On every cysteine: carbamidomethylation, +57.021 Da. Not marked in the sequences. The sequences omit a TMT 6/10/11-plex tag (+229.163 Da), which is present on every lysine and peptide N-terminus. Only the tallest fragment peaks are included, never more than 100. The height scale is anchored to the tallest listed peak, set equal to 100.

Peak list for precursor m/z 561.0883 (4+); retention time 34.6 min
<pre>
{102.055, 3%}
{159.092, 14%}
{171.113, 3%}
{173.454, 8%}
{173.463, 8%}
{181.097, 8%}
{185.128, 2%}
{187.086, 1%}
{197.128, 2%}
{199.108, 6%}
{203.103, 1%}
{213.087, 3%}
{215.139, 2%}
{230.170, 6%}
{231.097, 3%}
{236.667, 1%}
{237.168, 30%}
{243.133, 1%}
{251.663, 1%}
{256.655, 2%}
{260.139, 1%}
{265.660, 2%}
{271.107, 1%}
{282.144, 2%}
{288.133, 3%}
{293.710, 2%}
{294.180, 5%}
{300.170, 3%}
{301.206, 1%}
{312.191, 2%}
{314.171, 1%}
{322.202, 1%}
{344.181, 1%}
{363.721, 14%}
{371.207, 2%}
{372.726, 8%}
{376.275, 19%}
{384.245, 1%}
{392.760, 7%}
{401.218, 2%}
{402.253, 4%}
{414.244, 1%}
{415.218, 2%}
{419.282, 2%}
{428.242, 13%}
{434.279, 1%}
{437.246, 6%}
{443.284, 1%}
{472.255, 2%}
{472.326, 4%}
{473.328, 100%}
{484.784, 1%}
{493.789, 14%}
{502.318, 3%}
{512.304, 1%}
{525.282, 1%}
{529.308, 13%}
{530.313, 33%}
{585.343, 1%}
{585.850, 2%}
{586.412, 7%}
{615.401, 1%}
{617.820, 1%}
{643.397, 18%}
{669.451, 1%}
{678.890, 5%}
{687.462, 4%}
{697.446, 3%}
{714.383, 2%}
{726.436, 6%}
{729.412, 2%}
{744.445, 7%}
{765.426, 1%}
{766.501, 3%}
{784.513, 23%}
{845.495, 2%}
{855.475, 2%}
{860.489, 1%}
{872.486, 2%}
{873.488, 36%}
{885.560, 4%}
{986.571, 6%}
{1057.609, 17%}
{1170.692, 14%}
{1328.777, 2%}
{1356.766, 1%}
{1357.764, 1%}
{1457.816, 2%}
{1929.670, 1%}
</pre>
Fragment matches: 102.055 = Imm-E; 159.092 = Imm-W; 171.113 = internal TP-28; 181.097 = internal TP-18; 185.128 = internal LA; 197.128 = internal IT-18; 199.108 = internal TP; 203.103 = internal TE-28; 213.087 = internal TE-18; 215.139 = internal IT; 230.170 = cleaved tag; 231.097 = internal TE; 237.168 = y2^2; 243.133 = internal EL; 260.139 = internal WT-28; 288.133 = internal WT; 293.710 = y3^2; 294.180 = internal PTL-18; 300.170 = internal LW; 301.206 = b1; 312.191 = internal PTL; 314.171 = internal ELA; 344.181 = internal ITE; 371.207 = internal ALW; 376.275 = y1; 384.245 = b2-18; 392.760 = y5^2; 401.218 = internal LWT; 402.253 = b2; 415.218 = internal TELA; 434.279 = y6-18^2; 443.284 = y6^2; 472.255 = internal ALWT; 473.328 = y2; 502.318 = a3; 512.304 = b3-18; 530.313 = b3; 586.412 = y3; 615.401 = a4; 643.397 = b4; 669.451 = y4-18; 687.462 = y4; 726.436 = b5-18; 744.445 = b5; 766.501 = y5-18; 784.513 = y5; 845.495 = a6; 855.475 = b6-18; 873.488 = b6; 885.560 = y6; 986.571 = b7; 1057.609 = b8; 1170.692 = b9; 1328.777 = a10; 1356.766 = b10; 1357.764 = b10+i; 1457.816 = b11
Candidate: ATQITELALWTPTLPK (0.99)
Modified residues: only the fixed ones | Theoretical neutral mass: 2240.3186 Da | Matched intensity: 78% | From protein: Radial spoke head 1 homolog (RSPH1, Q8WYR4) | Location: 211-226 | Neutral mass: 2240.324 Da | Order not fixed by the main ion series: none

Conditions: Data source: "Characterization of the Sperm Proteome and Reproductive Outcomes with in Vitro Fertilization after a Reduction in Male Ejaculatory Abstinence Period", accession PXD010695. This one is from Homo sapiens. enzyme=trypsin. Instrument: Orbitrap Fusion; fragmentation: HCD.